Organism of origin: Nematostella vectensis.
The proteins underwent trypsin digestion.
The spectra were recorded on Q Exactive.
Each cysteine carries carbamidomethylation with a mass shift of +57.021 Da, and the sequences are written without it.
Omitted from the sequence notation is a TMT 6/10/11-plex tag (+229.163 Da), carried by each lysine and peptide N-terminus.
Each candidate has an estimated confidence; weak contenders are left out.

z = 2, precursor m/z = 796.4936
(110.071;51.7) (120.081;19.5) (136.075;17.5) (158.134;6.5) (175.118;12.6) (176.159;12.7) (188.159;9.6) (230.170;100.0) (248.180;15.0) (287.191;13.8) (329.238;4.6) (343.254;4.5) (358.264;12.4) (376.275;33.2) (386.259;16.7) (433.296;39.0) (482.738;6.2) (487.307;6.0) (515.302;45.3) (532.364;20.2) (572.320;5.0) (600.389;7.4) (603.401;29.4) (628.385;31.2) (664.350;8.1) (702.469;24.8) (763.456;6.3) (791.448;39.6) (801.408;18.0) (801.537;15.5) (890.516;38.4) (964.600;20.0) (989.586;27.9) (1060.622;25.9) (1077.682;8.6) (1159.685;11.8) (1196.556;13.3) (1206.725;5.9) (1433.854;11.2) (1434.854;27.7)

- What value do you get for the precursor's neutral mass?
  1590.973 Da, where the mass equals 2 times (m/z − 1.00728).

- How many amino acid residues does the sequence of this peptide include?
  11 amino acid residues.

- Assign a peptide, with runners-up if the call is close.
  1) GVEIYVVAVGK | 99%

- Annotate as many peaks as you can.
  immonium Y	136.075
tag ion	230.170
b1	287.191
a2	358.264
y1	376.275
b2	386.259
y2	433.296
a3	487.307
b3	515.302
y3	532.364
a4	600.389
y4	603.401
b4	628.385
y5	702.469
a5	763.456
b5	791.448
y6	801.537
b6	890.516
y7	964.600
b7	989.586
b8	1060.622
y8	1077.682
b9	1159.685
y9	1206.725

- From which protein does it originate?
  VWFA domain-containing protein (NEMVEDRAFT_v1g237773, A7RF21), residues 186 to 196.

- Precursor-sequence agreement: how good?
  Calculated m/z: 796.4948; error: -1.5 ppm.

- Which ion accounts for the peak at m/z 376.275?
  m/z 376.275 is identified as y1, representing the last residue (K), charge 1+.